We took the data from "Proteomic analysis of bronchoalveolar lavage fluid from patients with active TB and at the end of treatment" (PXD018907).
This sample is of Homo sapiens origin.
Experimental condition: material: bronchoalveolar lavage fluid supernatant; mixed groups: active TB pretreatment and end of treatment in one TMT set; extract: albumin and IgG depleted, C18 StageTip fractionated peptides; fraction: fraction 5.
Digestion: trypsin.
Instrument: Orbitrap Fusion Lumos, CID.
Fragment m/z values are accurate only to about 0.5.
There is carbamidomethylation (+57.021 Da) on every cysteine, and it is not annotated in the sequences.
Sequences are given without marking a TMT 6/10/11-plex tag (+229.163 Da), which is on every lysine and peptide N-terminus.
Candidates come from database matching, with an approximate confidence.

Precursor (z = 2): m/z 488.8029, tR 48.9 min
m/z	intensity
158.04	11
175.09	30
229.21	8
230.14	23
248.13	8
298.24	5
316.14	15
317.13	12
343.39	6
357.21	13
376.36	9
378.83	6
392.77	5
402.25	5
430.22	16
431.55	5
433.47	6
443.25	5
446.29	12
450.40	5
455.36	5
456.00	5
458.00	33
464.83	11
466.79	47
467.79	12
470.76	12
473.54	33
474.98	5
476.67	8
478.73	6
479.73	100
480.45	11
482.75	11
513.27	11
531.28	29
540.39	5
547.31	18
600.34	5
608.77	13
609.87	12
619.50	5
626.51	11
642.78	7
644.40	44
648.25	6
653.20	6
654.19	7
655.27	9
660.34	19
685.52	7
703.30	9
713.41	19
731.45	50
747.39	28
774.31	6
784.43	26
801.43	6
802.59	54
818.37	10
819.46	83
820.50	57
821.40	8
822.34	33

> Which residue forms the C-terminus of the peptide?
Residue: arginine (R).

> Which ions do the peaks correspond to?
{"158.04": "y1-NH3+", "175.09": "y1+", "316.14": "y3-NH3+", "402.25": "a2+", "430.22": "b2+", "446.29": "y4+", "479.73": "precursor-H2O++", "513.27": "b3-H2O+", "531.28": "b3+", "547.31": "y5+", "644.40": "b4+", "660.34": "y6+", "713.41": "b5-H2O+", "731.45": "b5+", "784.43": "b6-H2O+", "802.59": "b6+"}

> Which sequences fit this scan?
SLTLSAR (0.99)

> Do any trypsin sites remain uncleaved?
No missed sites.

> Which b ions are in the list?
b2, b3, b4, b5 and b6.

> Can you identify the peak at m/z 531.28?
At m/z 531.28: b3+, corresponding to the first 3 residues (SLT), charge 1+.